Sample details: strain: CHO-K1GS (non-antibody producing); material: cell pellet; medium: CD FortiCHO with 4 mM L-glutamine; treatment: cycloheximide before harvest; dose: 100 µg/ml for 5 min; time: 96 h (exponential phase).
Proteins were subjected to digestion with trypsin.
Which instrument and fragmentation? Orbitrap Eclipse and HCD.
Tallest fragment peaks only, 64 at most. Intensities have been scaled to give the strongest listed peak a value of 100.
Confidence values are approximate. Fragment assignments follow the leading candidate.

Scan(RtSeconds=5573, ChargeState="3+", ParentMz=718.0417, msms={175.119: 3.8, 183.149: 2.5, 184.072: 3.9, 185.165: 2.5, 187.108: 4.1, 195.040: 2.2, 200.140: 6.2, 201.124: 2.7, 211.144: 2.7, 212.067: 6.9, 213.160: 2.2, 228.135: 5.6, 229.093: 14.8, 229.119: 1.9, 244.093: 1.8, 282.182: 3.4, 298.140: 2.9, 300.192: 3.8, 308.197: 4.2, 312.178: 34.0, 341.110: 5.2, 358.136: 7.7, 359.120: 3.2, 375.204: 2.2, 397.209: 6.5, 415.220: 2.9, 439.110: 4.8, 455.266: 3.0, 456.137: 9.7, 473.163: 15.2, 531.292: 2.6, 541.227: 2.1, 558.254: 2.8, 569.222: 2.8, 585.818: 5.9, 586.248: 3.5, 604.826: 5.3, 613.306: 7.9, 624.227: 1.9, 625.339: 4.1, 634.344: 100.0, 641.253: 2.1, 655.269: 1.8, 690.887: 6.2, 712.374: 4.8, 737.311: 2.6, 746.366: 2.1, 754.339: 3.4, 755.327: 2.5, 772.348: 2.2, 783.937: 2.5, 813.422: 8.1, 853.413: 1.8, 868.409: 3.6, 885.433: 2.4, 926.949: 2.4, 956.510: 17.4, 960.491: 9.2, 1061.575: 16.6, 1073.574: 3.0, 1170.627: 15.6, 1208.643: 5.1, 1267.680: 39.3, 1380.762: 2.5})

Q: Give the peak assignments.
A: 634.344 y11^2+, 1267.680 y11, 312.178 y2, 1170.627 y10, 473.163 b4, 229.093 b2, 456.137 b4-NH3, 960.491 y8, 813.422 y7, 613.306 y5, 358.136 b3, 212.067 b2-NH3, 690.887 y12^2+, 585.818 y10^2+, 341.110 b3-NH3, 712.374 y6, 308.197 int IPP, 187.108 int SV, 625.339 y11-H2O^2+, 300.192 int ISV, 175.119 y1, 868.409 b8-NH3, 586.248 b5, 282.182 int ISV-H2O, 754.339 b7-H2O, 359.120 int NED, 455.266 int PPLF, 1073.574 y9, 415.220 int DISV, 558.254 a5, 569.222 b5-NH3, 211.144 int IP, 201.124 int IS, 185.165 int VI-CO, 783.937 y14^2+, 183.149 int IP-CO, 755.327 b7-NH3, 1380.762 y12, 885.433 b8, 772.348 b7, 213.160 int VI, 229.119 int DI, 655.269 b6-H2O, 244.093 int NE

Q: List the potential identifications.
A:
1. NNEDISVIPPLFTVSVDHR, confident

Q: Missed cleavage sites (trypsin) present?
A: No missed cleavages.

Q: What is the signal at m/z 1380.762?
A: The signal at m/z 1380.762 is annotated y12: the last 12 residues (IPPLFTVSVDHR), charge 1+.

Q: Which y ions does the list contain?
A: y1, y2, y5, y6, y7, y8, y9, y10, y11, y12 and y14.

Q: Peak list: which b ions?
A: b2, b3, b4, b5, b7 and b8.